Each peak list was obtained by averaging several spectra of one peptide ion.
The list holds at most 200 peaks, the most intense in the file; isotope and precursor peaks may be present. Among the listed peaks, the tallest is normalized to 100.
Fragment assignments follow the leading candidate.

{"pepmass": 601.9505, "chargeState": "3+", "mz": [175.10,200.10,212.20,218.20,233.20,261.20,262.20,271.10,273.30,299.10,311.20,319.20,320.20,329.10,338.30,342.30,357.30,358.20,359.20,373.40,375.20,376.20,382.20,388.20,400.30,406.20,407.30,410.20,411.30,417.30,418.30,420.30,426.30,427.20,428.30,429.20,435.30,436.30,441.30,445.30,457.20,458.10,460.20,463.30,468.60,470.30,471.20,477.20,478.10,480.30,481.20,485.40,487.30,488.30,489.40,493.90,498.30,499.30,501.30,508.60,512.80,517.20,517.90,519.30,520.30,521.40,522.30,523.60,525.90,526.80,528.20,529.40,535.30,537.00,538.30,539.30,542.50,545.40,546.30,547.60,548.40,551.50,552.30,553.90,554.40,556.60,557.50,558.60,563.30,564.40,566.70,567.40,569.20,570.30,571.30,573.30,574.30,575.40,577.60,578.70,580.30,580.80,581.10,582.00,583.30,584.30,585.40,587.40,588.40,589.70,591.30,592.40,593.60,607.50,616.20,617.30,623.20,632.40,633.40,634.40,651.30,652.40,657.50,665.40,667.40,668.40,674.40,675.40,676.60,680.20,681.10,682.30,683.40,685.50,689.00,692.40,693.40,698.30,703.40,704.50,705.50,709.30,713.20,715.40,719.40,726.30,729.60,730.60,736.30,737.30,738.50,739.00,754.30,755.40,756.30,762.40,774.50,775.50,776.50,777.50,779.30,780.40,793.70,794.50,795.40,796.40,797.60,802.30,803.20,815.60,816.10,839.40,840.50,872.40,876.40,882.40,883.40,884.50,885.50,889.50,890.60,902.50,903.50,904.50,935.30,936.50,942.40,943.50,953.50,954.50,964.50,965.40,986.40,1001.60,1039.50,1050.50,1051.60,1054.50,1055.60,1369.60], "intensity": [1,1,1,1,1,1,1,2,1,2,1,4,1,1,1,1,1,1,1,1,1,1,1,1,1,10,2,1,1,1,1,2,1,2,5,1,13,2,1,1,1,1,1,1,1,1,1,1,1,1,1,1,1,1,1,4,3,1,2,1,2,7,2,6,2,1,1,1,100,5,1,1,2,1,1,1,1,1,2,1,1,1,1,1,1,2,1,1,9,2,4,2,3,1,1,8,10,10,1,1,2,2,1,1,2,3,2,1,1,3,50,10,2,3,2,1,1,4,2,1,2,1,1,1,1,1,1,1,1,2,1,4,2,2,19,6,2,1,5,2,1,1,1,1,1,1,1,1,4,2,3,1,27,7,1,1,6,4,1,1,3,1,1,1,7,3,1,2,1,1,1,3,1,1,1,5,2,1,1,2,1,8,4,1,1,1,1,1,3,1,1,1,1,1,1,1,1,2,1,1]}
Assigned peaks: 435.30 (y3 +PYR); 563.30 (y4 +Q); 692.40 (y5 +E); 839.40 (y6 +M[+15.9949]); 953.50 (y7 +N); 525.90 (y8++ +P); 607.50 (y9++ +Y); 689.00 (y10++ +Y); 738.50 (y11++ +V); 428.30 (b4); 591.30 (b5 +Y); 754.30 (b6 +Y); 685.50 (b11++); 573.30 (b5-H2O); 574.30 (b5-NH3); 736.30 (b6-H2O); 429.20 (b4 13C); 436.30 (y3 13C); 564.40 (y4 13C); 592.40 (b5 13C); 693.40 (y5 13C); 755.40 (b6 13C); 840.50 (y6 13C); 954.50 (y7 13C)
Candidates, best first: {"LSQVYYPNM[+15.9949]EQPYR": "near certain, 99%"}
Backbone bonds with an ion: 9 of 13; Protein: Alpha-S1-casein (Csn1s1, P02661); Protein's organism: Rattus norvegicus; Residues whose order the peaks leave open: L1-Q3, P12-R14

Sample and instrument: Sample: Rattus norvegicus. Fragmentation was done with CID. The fragment scans are low resolution (about ±0.5 m/z).